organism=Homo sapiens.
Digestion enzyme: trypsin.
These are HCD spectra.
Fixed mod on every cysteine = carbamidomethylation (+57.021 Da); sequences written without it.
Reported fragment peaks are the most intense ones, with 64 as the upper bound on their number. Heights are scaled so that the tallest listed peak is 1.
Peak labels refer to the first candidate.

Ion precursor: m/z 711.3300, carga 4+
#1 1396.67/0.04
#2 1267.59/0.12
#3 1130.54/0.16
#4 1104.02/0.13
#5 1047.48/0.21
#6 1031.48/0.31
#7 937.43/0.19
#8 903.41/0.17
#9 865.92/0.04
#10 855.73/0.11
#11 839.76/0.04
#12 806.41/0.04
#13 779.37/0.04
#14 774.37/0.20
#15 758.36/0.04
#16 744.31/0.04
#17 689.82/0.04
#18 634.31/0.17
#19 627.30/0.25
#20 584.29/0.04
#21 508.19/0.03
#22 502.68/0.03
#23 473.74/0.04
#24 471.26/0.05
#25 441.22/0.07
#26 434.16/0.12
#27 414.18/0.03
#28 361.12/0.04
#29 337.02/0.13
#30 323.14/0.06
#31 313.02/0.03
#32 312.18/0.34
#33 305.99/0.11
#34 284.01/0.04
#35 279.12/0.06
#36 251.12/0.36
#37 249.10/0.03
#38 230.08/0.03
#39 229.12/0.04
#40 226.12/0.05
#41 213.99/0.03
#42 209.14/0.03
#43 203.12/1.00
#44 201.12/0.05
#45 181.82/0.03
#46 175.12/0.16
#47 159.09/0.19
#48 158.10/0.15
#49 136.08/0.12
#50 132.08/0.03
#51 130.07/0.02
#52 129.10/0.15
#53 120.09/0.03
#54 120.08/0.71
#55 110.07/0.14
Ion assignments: {"175.12": "y1+ +R", "312.18": "y2+ +H", "441.22": "y3+ +E", "627.30": "y4+ +W", "774.37": "y5+ +F", "903.41": "y6+ +E", "1031.48": "y7+ +Q", "1130.54": "y8+ +V", "1267.59": "y9+ +H", "634.31": "y9++", "1396.67": "y10+ +E", "937.43": "y14++", "1047.48": "y16++ +GY", "1104.02": "y17++ +L", "279.12": "b2+ +FM", "508.19": "b4+ +ND", "689.82": "y10-H2O++", "251.12": "a2+", "230.08": "internal ND", "361.12": "internal MND", "414.18": "internal FEH", "471.26": "internal NDKL", "110.07": "imm. H", "120.08": "imm. F", "136.08": "imm. Y", "159.09": "imm. W"}
Proposed peptide: FMNDKLGYGSWFEHVQEFWEHR (confidence 0.99)
Mods: none
Error: +5.3 ppm
Intensity explained: 63%
Cleavages seen: 15 of 21
From protein: Sulfotransferase 4A1 (SULT4A1, Q9BR01)
Taxon: Homo sapiens
Measured neutral mass: 2841.291 Da
Residues whose order the peaks leave open: F1-M2, N3-D4, G7-Y8, G9-F12